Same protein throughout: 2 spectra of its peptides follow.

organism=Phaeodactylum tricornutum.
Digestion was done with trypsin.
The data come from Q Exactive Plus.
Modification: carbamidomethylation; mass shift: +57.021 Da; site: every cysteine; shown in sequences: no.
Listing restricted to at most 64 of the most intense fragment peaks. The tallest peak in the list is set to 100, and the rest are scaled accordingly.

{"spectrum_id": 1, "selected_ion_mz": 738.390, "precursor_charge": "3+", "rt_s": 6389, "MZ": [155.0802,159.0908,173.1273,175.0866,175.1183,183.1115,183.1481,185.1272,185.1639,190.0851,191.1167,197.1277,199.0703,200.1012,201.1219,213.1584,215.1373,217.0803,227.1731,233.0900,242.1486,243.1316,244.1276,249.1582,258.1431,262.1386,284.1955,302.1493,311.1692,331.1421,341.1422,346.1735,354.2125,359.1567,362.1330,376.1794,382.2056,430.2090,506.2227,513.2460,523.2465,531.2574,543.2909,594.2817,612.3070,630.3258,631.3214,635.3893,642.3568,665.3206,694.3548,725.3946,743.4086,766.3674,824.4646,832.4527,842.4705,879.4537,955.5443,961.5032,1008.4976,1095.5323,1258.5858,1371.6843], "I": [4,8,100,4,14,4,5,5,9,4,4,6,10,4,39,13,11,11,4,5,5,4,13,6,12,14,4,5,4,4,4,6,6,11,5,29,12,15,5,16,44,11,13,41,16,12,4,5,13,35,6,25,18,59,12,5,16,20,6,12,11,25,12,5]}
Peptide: TVGAAMVLVLYSEITAAFNDK
Confidence: 0.99
Peak annotations:
- a2, 173.1273
- b2-H2O, 183.1115
- VL-CO internal, 185.1639
- IT-H2O internal, 197.1277
- SE-H2O internal, 199.0703
- GAA internal, 200.1012
- b2, 201.1219
- VL internal, 213.1584
- IT internal, 215.1373
- SE internal, 217.0803
- EI internal, 243.1316
- y2-H2O, 244.1276
- b3, 258.1431
- y2, 262.1386
- AMV internal, 302.1493
- b4-H2O, 311.1692
- GAAM internal, 331.1421
- y3-NH3, 359.1567
- y3, 376.1794
- b5-H2O, 382.2056
- y4-NH3, 506.2227
- b6-H2O, 513.2460
- y4, 523.2465
- b6, 531.2574
- y5, 594.2817
- b7-H2O, 612.3070
- b7, 630.3258
- y6, 665.3206
- b8-H2O, 725.3946
- b8, 743.4086
- y7, 766.3674
- b9-H2O, 824.4646
- b9, 842.4705
- y8, 879.4537
- b10, 955.5443
- y9, 1008.4976
- y10, 1095.5323
- y11, 1258.5858
- y12, 1371.6843

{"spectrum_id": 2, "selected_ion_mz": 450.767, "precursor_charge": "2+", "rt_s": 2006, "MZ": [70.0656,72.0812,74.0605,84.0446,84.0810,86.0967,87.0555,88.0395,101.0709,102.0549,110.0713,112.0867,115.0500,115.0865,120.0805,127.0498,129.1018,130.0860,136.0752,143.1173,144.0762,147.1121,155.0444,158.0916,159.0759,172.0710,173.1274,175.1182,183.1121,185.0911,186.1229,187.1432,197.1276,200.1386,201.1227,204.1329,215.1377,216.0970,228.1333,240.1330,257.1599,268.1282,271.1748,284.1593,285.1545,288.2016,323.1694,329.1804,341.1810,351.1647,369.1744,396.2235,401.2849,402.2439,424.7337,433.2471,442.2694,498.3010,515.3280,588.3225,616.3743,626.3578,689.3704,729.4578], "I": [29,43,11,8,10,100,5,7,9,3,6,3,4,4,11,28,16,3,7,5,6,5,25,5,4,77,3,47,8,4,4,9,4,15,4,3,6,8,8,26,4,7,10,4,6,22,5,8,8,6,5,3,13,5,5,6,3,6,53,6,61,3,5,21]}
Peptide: GNLTNIIR
Confidence: 0.99
Peak annotations:
- imm T, 74.0605
- imm L/I, 86.0967
- imm N, 87.0555
- imm R-NH3, 112.0867
- a2, 144.0762
- b2-NH3, 155.0444
- y1-NH3, 158.0916
- b2, 172.0710
- y1, 175.1182
- LT-CO internal, 187.1432
- LT-H2O internal, 197.1276
- NL-CO internal, 200.1386
- LT internal, 215.1377
- TN internal, 216.0970
- NL internal, 228.1333
- a3, 257.1599
- b3-NH3, 268.1282
- y2-NH3, 271.1748
- b3, 285.1545
- y2, 288.2016
- NLT internal, 329.1804
- b4-NH3, 369.1744
- y3, 401.2849
- y4-NH3, 498.3010
- y4, 515.3280
- y5, 616.3743
- y6, 729.4578

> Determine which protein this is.
ADP/ATP translocase (PTTT1_LOCUS19544, A0A8J9X2W8).

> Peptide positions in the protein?
GNLTNIIR (74-81), TVGAAMVLVLYSEITAAFNDK (283-303).

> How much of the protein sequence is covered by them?
Residues covered: 29; residues in the protein: 303; coverage: 10%.